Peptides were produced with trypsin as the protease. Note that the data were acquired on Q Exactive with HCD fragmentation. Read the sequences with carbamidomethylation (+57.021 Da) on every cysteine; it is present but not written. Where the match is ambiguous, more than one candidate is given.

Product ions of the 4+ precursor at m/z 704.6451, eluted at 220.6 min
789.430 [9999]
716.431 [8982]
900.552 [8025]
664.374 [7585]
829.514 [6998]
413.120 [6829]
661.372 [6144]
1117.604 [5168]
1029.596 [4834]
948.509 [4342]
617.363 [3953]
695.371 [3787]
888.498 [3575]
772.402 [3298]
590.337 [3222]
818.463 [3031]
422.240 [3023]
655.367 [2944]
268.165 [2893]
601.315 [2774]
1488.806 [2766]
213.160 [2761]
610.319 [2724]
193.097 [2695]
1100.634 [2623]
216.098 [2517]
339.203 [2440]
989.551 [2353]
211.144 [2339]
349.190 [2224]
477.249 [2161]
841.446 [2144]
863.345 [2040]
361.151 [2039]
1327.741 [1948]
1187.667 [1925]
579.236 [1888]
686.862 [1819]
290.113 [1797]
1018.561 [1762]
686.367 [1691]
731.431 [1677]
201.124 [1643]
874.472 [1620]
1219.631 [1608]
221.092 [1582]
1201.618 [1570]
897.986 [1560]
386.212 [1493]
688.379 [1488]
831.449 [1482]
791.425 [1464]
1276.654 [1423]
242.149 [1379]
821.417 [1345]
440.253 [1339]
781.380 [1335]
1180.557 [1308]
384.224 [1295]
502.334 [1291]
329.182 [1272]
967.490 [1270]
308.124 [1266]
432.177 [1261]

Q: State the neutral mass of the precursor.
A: The m/z less the proton mass (1.00728), all multiplied by 4, is 2814.551 Da.

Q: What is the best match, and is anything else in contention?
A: VLNGLKETYNSLGVPIGATVQAIQAMK (probable, 90%)

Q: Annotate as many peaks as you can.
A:
349.190	y3
477.249	y4
590.337	y5
661.372	y6
789.430	y7
888.498	y8
989.551	y9
1117.604	y11
1327.741	y13
664.374	y13^2
213.160	b2
384.224	b4
1018.561	b9
1219.631	b11
610.319	b11^2
695.371	b13^2
1488.806	b14
772.402	y7-NH3
655.367	y13-H2O^2
1201.618	b11-H2O
601.315	b11-H2O^2
686.367	b13-H2O^2
686.862	b13-NH3^2
201.124	internal SL
211.144	internal PI
242.149	internal IQ
268.165	internal PIG
329.182	internal TVQ
339.203	internal PIGA
440.253	internal PIGAT
Probably mixed in: GYSAEAIVDTILR [z=2] - b2 221.092, b3 308.124, y4 502.334, y5 617.363, y6 716.431, y7 829.514, y8 900.552, y9 1029.596, y10 1100.634, y11 1187.667